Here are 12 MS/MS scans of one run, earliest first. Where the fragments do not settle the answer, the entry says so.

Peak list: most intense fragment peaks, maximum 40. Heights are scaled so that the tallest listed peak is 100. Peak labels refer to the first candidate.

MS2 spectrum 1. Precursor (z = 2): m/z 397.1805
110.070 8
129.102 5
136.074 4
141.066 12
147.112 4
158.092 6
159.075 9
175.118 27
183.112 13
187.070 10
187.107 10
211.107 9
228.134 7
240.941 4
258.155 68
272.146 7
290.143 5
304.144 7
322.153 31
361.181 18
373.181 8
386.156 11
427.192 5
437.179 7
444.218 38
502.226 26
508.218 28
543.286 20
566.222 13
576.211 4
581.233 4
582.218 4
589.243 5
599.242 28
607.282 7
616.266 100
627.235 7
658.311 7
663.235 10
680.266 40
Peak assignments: y1 (175.12), y2 (290.14), y3 (361.18), y4 (508.22), y5 (607.28), y5++ (304.14), b2 (187.07), y1-NH3 (158.09), y4-CH4SO (444.22), y5-CH4SO (543.29), y5-CH4SO++ (272.15), y6-CH4SO (658.31), a2 (159.08)
Candidate sequences:
- ADVM(ox)ADR: 0.99
Chemical formula: C30H52N10O13S
Order not shown by the fragments: A1-D2

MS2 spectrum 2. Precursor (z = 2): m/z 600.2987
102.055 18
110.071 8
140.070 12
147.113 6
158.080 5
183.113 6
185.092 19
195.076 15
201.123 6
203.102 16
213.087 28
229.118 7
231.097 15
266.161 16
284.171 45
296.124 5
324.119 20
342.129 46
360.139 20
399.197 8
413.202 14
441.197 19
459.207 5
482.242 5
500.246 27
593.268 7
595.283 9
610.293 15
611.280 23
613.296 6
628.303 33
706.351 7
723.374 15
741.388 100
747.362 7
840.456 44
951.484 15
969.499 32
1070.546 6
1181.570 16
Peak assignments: y1 (147.11), y2 (284.17), y3 (399.20), y4 (500.25), y5 (628.30), y6 (741.39), y7 (840.46), y8 (969.50), y9 (1070.55), b2 (231.10), b3 (360.14), b4 (459.21), y2-H2O (266.16), y5-H2O (610.29), y5-NH3 (611.28), y6-H2O (723.37), y8-H2O (951.48), b2-H2O (213.09), b3-H2O (342.13), b4-H2O (441.20), a1 (102.06), a2 (203.10), int(EV-CO) (201.12), int(EV) (229.12), immonium H (110.07)
Candidate sequences:
- ETEVLQTDHK: 0.99
Chemical formula: C50H82N14O20
Order not shown by the fragments: none

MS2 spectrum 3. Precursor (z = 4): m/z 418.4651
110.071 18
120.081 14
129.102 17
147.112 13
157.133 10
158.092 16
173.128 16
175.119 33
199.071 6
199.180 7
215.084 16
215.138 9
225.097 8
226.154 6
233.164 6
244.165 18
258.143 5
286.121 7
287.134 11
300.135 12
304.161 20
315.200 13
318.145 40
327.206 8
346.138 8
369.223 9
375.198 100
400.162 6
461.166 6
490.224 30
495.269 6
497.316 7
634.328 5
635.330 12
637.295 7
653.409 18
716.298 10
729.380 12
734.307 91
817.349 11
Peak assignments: y1 (147.11), y2 (244.17), y4 (495.27), y6 (729.38), y1-H2O (129.10), y2-H2O (226.15), b11-NH3++ (637.30), a2 (199.18), immonium H (110.07), immonium F (120.08)
Candidate sequences:
- ILESHQFSPHNHPK: 0.90
Chemical formula: C75H111N23O21
Order not shown by the fragments: I1-S8, P9-H10, N11-H12

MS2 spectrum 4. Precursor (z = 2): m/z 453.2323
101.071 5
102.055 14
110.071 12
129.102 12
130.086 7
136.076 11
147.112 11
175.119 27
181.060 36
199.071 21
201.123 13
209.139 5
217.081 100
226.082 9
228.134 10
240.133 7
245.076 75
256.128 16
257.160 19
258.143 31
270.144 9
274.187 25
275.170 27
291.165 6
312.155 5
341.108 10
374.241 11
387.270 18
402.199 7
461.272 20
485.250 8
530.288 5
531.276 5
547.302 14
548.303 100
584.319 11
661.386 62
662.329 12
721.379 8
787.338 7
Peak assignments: y1 (147.11), y2 (275.17), y3 (374.24), y4 (461.27), y5 (548.30), y6 (661.39), b2 (245.08), y1-H2O (129.10), y1-NH3 (130.09), y2-H2O (257.16), y2-NH3 (258.14), y5-H2O (530.29), y5-NH3 (531.28), a2 (217.08), int(IS) (201.12), int(VQ) (228.13), int(SSVQ) (402.20), immonium Q (101.07), immonium E (102.06)
Candidate sequences:
- DEISSVQK: 0.99
Chemical formula: C37H64N10O16
Order not shown by the fragments: D1-E2

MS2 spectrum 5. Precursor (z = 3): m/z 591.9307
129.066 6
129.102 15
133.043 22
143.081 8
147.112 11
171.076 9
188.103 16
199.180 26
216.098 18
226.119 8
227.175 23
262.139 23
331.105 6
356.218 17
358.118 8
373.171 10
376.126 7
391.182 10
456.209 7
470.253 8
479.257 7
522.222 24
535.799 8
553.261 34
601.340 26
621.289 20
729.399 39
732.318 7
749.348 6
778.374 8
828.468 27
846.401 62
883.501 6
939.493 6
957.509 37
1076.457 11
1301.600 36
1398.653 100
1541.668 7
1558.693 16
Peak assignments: y1 (147.11), y2 (262.14), y3 (391.18), y4 (522.22), y5 (621.29), y6 (749.35), y7 (846.40), y9 (1076.46), y11 (1301.60), y12 (1398.65), y13 (1558.69), b2 (216.10), b3 (376.13), y1-H2O (129.10), y3-H2O (373.17), y6-NH3 (732.32), y13-NH3 (1541.67), b3-H2O (358.12), a2 (188.10), int(PQ) (226.12), int(PKDD) (456.21), int(PPKDD) (553.26), immonium C(cam) (133.04)
Candidate sequences:
- NTC(cam)PPKDDPQVMEDK: 0.99
Chemical formula: C72H116N20O28S2
Order not shown by the fragments: N1-T2, P5-K6

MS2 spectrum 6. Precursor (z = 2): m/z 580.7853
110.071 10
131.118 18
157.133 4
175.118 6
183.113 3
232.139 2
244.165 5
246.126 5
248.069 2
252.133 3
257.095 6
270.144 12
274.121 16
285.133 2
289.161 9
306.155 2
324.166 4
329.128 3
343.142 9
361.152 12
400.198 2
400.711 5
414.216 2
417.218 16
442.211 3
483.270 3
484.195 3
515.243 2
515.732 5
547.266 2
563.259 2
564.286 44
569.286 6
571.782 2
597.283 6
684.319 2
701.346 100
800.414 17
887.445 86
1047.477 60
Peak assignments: y1 (175.12), y2 (232.14), y3 (289.16), y4 (417.22), y5 (564.29), y6 (701.35), y7 (800.41), y7++ (400.71), y8 (887.45), y9 (1047.48), b2 (274.12), b3 (361.15), b5 (597.28), y5-NH3 (547.27), y6-NH3 (684.32), y9-NH3++ (515.73), b3-H2O (343.14), b4-H2O (442.21), a2 (246.13), a5 (569.29), precursor-H2O++ (571.78), int(C(cam)S) (248.07), int(HF) (285.13), int(SVH-H2O) (306.16), int(SVH) (324.17), int(C(cam)SVH) (484.20), immonium H (110.07)
Candidate sequences:
- LC(cam)SVHFQGGR: 0.99
Chemical formula: C49H77N17O14S
Order not shown by the fragments: none

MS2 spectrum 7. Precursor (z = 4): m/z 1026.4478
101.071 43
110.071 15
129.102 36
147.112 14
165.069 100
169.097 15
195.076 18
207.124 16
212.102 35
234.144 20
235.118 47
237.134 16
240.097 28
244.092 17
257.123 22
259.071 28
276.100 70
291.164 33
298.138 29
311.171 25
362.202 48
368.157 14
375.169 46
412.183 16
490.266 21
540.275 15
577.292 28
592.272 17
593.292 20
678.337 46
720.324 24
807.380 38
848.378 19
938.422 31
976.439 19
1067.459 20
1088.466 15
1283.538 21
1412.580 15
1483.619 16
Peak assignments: y1 (147.11), y2 (234.14), y3 (291.16), y4 (362.20), y5 (490.27), y6 (577.29), y7 (678.34), y8 (807.38), y9 (938.42), y10 (1067.46), y12 (1283.54), y13 (1412.58), y14 (1483.62), b2 (276.10), b3 (375.17), y1-H2O (129.10), b2-CH4SO (212.10), b2-NH3 (259.07), b3-CH4SO (311.17), int(PA) (169.10), int(PH-CO) (207.12), int(PH) (235.12), int(HV) (237.13), int(DQ) (244.09), int(QQ) (257.12), int(PAE) (298.14), int(PAEN) (412.18), int(PAENK) (540.28), int(PHVEE) (592.27), int(PHVEEQ) (720.32), immonium Q (101.07), immonium H (110.07)
Candidate sequences:
- M(ox)QVDQEEPHVEEQQQQTPAENKAESEEMETSQAGSK: 0.90
Chemical formula: C164H260N48O71S2
Order not shown by the fragments: M1-Q2, D4-K22, S25-E26

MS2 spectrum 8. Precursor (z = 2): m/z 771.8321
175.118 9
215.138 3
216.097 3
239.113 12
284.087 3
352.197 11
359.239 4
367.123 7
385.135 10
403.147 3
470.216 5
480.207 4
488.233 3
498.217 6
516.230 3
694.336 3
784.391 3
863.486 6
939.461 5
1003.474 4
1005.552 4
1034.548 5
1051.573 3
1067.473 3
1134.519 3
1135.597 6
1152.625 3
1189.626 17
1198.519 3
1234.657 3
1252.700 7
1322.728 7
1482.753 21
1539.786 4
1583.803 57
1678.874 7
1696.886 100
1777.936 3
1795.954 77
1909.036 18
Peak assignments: y1 (175.12), y5 (694.34), y8 (1067.47), y9 (1198.52), b2 (216.10), y8-CH4SO (1003.47), y9-CH4SO (1134.52)
Candidate sequences:
- NTEMC(cam)NVM(ox)MQLR: 0.50
- NTEMC(cam)NVMM(ox)QLR: 0.40
Another precursor seems to contribute: EGDTLVLTC(cam)AVTGNPRPNQIR (3+), giving b4 (403.15), b5 (516.23), y9 (1051.57), y10 (1152.63), y12 (1322.73), y13 (1482.75), y14 (1583.80), y15 (1696.89), y16 (1795.95), y17 (1909.04)

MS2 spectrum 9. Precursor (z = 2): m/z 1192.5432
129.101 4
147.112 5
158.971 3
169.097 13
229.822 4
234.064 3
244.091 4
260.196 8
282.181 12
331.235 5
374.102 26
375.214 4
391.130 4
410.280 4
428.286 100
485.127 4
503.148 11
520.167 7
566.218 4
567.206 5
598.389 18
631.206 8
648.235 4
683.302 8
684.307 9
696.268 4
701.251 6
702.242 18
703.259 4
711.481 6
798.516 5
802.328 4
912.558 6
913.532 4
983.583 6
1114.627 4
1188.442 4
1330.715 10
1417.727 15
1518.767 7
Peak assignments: y1 (147.11), y2 (260.20), y3 (331.24), y4 (428.29), y6 (598.39), y7 (711.48), y8 (798.52), y9 (912.56), y10 (983.58), y11 (1114.63), y13 (1330.72), y14 (1417.73), y15 (1518.77), b2 (244.09), b3 (391.13), b4 (520.17), b5 (648.24), y1-H2O (129.10), b3-NH3 (374.10), b4-NH3 (503.15), b5-NH3 (631.21), b6-H2O (701.25), b6-NH3 (702.24), int(PA) (169.10), int(LPA) (282.18)
Candidate sequences:
- QDM(ox)EQAM(ox)TSSEMANSLGLPALK: 0.99
Chemical formula: C96H162N26O38S3
Order not shown by the fragments: Q1-D2, A6-M7, S10-E11, G17-L18

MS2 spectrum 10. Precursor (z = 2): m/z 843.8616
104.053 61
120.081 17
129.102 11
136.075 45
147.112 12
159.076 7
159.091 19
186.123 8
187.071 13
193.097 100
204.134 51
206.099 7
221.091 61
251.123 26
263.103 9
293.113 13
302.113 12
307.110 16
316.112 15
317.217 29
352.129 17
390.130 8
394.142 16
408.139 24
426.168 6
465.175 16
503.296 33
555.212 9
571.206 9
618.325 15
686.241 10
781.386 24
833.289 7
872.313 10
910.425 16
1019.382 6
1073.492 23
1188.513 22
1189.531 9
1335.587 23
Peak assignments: y1 (147.11), y2 (204.13), y3 (317.22), y4 (503.30), y5 (618.33), y6 (781.39), y7 (910.43), y8 (1073.49), y9 (1188.51), y10 (1335.59), b2 (221.09), b3 (352.13), y1-H2O (129.10), y2-H2O (186.12), a2 (193.10), int(FD) (263.10), int(YE) (293.11), int(DW) (302.11), int(DYE-H2O) (390.13), int(MFD) (394.14), int(DYE) (408.14), int(FDY) (426.17), int(YDW) (465.18), int(DYEY) (571.21), immonium M (104.05), immonium F (120.08), immonium Y (136.08), immonium W (159.09)
Candidate sequences:
- GYMFDYEYDWIGK: 0.99
Chemical formula: C81H103N15O23S
Order not shown by the fragments: G1-Y2

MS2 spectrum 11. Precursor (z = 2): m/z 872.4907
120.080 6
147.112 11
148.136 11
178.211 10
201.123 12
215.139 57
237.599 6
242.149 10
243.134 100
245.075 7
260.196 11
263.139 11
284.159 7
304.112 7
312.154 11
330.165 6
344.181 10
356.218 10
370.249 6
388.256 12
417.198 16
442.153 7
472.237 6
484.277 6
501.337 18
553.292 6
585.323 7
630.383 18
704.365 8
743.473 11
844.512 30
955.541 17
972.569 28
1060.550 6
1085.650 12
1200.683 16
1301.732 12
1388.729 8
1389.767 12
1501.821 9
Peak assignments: y1 (147.11), y2 (260.20), y3 (388.26), y4 (501.34), y5 (630.38), y6 (743.47), y7 (844.51), y8 (972.57), y9 (1085.65), y10 (1200.68), y11 (1301.73), y13 (1501.82), b2 (243.13), b3 (356.22), y8-NH3 (955.54), a2 (215.14), int(LS) (201.12), int(IQ) (242.15), int(STD) (304.11), int(ELS-H2O) (312.15), int(ELS) (330.17), int(TIE) (344.18), int(LSTD) (417.20), int(QTIE) (472.24), int(IELQ) (484.28)
Candidate sequences:
- LELSTDIQTIELQIK: 0.99
Chemical formula: C77H134N18O27
Order not shown by the fragments: L1-E2

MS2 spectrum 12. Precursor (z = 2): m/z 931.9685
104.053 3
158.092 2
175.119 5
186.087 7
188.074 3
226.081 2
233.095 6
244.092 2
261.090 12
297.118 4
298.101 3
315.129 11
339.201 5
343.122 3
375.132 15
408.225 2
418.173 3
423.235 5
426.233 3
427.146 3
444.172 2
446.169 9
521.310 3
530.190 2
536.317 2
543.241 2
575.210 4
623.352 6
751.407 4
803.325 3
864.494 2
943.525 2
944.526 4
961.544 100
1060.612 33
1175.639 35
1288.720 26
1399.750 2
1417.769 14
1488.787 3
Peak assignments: y1 (175.12), y3 (423.24), y4 (536.32), y5 (623.35), y6 (751.41), y7 (864.49), y8 (961.54), y9 (1060.61), y10 (1175.64), y11 (1288.72), y12 (1417.77), y13 (1488.79), b2 (261.09), b3 (375.13), b4 (446.17), b5 (575.21), b7 (803.33), y1-NH3 (158.09), y8-H2O (943.53), y8-NH3 (944.53), y12-H2O (1399.75), a2 (233.10), a4 (418.17), int(NA) (186.09), int(EN-H2O) (226.08), int(EN) (244.09), int(ENA-H2O) (297.12), int(ENA) (315.13), int(PIQ) (339.20), int(PIQS) (426.23), int(ENAE) (444.17), immonium M (104.05)
Candidate sequences:
- MENAELDVPIQSIFTR: 0.99
Chemical formula: C81H131N21O27S
Order not shown by the fragments: M1-E2, F14-T15

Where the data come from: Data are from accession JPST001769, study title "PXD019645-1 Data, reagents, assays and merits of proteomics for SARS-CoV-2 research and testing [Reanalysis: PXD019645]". The data also served to build spectral libraries for DIA and PRM assays of SARS-CoV-2 proteins. Proteins were proteolysed with trypsin. Acquisition was done on Orbitrap Fusion Lumos.